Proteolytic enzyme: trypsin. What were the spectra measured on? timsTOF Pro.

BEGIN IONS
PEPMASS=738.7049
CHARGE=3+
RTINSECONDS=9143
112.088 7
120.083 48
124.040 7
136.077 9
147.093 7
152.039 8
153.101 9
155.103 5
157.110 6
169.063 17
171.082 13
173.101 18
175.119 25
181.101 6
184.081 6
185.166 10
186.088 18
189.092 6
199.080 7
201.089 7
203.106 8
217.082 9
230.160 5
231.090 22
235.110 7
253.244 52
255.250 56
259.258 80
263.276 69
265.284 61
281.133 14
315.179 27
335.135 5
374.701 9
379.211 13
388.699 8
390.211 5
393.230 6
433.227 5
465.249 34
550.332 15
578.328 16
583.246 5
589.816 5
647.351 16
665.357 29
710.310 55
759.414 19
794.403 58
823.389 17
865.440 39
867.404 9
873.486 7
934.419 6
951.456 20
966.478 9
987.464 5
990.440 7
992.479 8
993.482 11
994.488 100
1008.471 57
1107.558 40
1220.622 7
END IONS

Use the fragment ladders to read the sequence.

Precursor neutral mass is 2213.093 Da (m/z 738.7049, charge state 3+).

Stepping through the y ions from the C-terminus, beginning from water plus a proton (19.018):
y1 175.119: +156.101 = R
y3 379.211: +204.092 = a gap that could be F + G
y? 710.310: +331.099 = an unread stretch
y? 823.389: +113.079 = L/I
y? 951.456: +128.067 = Q
y? 1008.471: +57.015 = G
y? 1220.622: +212.151 = a gap that could be L/I + V
End of the y ladder to MH+: 993.48 = an unread stretch

From the N-terminus, the b series, with one proton (1.007) as its origin:
b1 465.249: +464.242 = C(+57.02) with the terminal +304.21
b2 578.328: +113.079 = L/I
b3 665.357: +87.029 = S
b4 794.403: +129.046 = E
b5 865.440: +71.037 = A
b6 994.488: +129.048 = E
b7 1107.558: +113.070 = L/I

The complement of y 1008.471 lies 99.08 from b 1107.558: V

The steps fix [TMTpro]-C[Carbamidomethyl]LSEAELVGQL{331.099}{204.092}R, where a mass stands for residues that they leave open. Mass does not tell L from I, so L stands for either.

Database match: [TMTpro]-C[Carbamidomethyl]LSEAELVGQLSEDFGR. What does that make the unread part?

- SED: calculated 331.102, observed 331.099
- FG: calculated 204.090, observed 204.092
The peptide's calculated mass is 2213.096 Da.

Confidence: confident, 99%
Assignments: Imm-R-17 at 112.09 | Imm-F at 120.08 | y1-18 at 157.11 | y1 at 175.12 | internal GQ at 186.09 | internal SE at 217.08 | y3 at 379.21 | b1 at 465.25 | a2 at 550.33 | b2 at 578.33 | b3-18 at 647.35 | b3 at 665.36 | y6 at 710.31 | b4 at 794.40 | y7 at 823.39 | b5 at 865.44 | y8-17 at 934.42 | y8 at 951.46 | b6 at 994.49 | y9 at 1008.47 | b7 at 1107.56 | y11 at 1220.62